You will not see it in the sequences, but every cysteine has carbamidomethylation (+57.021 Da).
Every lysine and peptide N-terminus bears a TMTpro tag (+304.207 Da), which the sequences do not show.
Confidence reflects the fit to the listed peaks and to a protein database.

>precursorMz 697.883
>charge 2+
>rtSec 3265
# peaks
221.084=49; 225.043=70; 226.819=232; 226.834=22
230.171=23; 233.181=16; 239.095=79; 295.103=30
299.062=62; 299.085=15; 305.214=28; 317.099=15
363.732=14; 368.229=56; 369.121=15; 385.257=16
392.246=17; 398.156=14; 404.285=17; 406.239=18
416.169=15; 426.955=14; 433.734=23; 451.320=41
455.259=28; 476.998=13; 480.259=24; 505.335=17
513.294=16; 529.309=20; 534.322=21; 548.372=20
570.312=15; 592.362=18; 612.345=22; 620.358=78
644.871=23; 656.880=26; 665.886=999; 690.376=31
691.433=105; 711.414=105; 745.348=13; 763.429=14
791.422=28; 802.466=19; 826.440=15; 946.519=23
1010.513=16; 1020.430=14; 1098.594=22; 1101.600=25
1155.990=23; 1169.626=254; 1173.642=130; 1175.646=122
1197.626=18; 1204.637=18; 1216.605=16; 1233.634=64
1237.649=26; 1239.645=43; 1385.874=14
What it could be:
1. SLDVM(ox)GSPIR (90%)
Elemental formula: C53[13C]7H104N14[15N]2O19S
Monoisotopic mass: 1393.7560 Da
Matched intensity: 43%
Cleavages seen: 5 of 9
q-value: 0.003
Neutral mass: 1393.751 Da
Order not fixed by the main ion series: V4-M5, G6-S7, P8-R10
Fragment annotation:
precursor-CH4SO(2+)	665.886
y7-CH4SO	711.414
b3	620.358
y3-NH3	368.229
cleaved tag	305.214
y4-NH3	455.259
b7-CH4SO	946.519
y6-CH4SO	612.345
y5	529.309
b5-CH4SO	802.466
a3	592.362
b2	505.335
b1	392.246
b7	1010.513
y3	385.257
y8-CH4SO	826.440

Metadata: Cleaved with trypsin. Tandem mass spectra were obtained on Orbitrap Fusion Lumos.